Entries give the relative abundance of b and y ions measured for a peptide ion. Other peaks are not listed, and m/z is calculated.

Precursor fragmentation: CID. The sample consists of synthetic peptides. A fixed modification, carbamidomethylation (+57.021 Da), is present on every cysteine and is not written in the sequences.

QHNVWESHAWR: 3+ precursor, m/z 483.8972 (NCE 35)
592.783 -> 999 <y9^2>;
328.667 -> 909 <y5^2>;
486.228 -> 450 <y7^2>;
432.235 -> 385 <y3>;
535.762 -> 282 <y8^2>;
393.188 -> 155 <y6^2>;
656.326 -> 152 <y5>;
569.294 -> 128 <y4>;
285.151 -> 127 <y4^2>;
361.198 -> 117 <y2>;
794.358 -> 113 <b6>;
441.199 -> 103 <b7^2>;
397.683 -> 76 <b6^2>;
175.119 -> 55 <y1>;
785.369 -> 45 <y6>;
638.286 -> 30 <b10^2>;
266.125 -> 27 <b2>;
181.103 -> 27 <y2^2>;
971.448 -> 26 <y7>;
509.728 -> 26 <b8^2>;
380.168 -> 14 <b3>;
665.315 -> 12 <b5>;
881.390 -> 5 <b7>;
240.122 -> 2 <b4^2>

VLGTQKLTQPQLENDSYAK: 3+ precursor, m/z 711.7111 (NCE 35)
582.780 -> 999 <y10^2>;
583.272 -> 999 <y5>;
960.987 -> 744 <y17^2>;
969.573 -> 398 <b9>;
1164.553 -> 163 <y10>;
826.358 -> 131 <y7>;
939.442 -> 128 <y8>;
697.315 -> 97 <y6>;
697.333 -> 97 <y12^2>;
654.388 -> 72 <b12^2>;
597.846 -> 68 <b11^2>;
881.952 -> 58 <y15^2>;
485.290 -> 50 <b9^2>;
841.514 -> 46 <b8>;
646.810 -> 41 <y11^2>;
932.476 -> 36 <y16^2>;
468.245 -> 33 <y4>;
817.923 -> 25 <y14^2>;
740.466 -> 25 <b7>;
994.010 -> 24 <b18^2>;
753.875 -> 19 <y13^2>;
1067.500 -> 15 <y9>;
958.492 -> 14 <b17^2>;
627.382 -> 13 <b6>;
1017.529 -> 13 <y18^2>;
499.287 -> 12 <b5>;
213.160 -> 12 <b2>;
775.930 -> 12 <b14^2>;
833.444 -> 12 <b15^2>;
876.960 -> 10 <b16^2>;
533.816 -> 10 <b10^2>;
470.225 -> 9 <y8^2>;
381.213 -> 8 <y3>;
371.229 -> 7 <b4>;
534.254 -> 5 <y9^2>;
421.261 -> 5 <b8^2>;
1194.684 -> 5 <b11>;
1292.612 -> 5 <y11>;
413.682 -> 4 <y7^2>;
270.181 -> 3 <b3>;
370.737 -> 3 <b7^2>;
218.150 -> 3 <y2>;
1066.625 -> 2 <b10>;
314.195 -> 1 <b6^2>;
1393.659 -> 1 <y12>;
349.161 -> 1 <y6^2>;
1436.811 -> 1 <b13>

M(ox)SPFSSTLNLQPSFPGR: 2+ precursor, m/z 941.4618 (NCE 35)
660.346 -> 999 <y6>;
1222.577 -> 373 <b11>;
788.405 -> 185 <y7>;
329.193 -> 132 <y3>;
1553.730 -> 120 <b14>;
1015.532 -> 118 <y9>;
1094.519 -> 116 <b10>;
824.428 -> 103 <y15^2>;
901.489 -> 65 <y8>;
1316.696 -> 44 <y12>;
1229.664 -> 41 <y11>;
1128.616 -> 38 <y10>;
867.392 -> 38 <b8>;
476.262 -> 35 <y4>;
1403.728 -> 28 <y13>;
653.260 -> 24 <b6>;
1707.805 -> 21 <b16>;
563.294 -> 20 <y5>;
981.435 -> 20 <b9>;
1406.662 -> 17 <b13>;
754.308 -> 16 <b7>;
1319.630 -> 13 <b12>;
1647.849 -> 10 <y15>;
566.228 -> 10 <b5>;
1734.881 -> 9 <y16>;
479.196 -> 8 <b4>;
332.127 -> 8 <b3>;
1550.796 -> 6 <y14>;
451.248 -> 5 <y8^2>;
702.367 -> 4 <y13^2>;
615.336 -> 4 <y11^2>;
508.270 -> 3 <y9^2>;
1650.783 -> 1 <b15>